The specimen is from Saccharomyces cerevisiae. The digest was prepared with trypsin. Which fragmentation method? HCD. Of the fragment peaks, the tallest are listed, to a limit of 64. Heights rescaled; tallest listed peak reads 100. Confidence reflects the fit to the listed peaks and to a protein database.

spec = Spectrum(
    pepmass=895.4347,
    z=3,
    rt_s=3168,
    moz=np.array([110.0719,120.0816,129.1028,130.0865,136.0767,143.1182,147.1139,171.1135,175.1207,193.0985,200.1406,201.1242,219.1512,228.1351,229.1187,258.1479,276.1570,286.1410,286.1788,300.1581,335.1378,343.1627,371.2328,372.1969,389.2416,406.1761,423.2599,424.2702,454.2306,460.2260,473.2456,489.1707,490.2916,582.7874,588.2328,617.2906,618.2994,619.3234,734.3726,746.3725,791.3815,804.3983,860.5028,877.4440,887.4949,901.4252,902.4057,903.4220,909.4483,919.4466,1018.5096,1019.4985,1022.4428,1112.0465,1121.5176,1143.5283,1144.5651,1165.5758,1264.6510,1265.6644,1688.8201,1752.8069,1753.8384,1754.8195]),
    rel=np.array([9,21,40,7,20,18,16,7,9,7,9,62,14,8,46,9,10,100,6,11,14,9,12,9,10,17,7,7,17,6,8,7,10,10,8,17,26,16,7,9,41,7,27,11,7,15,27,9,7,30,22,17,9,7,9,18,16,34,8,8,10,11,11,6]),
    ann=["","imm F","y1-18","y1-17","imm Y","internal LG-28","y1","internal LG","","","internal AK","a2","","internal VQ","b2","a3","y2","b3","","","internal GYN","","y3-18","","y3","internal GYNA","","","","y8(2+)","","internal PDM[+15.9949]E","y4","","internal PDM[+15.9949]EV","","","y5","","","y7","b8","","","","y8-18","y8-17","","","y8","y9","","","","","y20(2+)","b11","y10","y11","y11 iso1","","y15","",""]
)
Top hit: DLGIGYNAKPDM[+15.9949]EVFVQGDETLEK - 99%
Mass error: +5.0 ppm; Intensity explained: 70%; Bond coverage: 16 of 23; Organism: Saccharomyces cerevisiae; Measured neutral mass: 2683.282 Da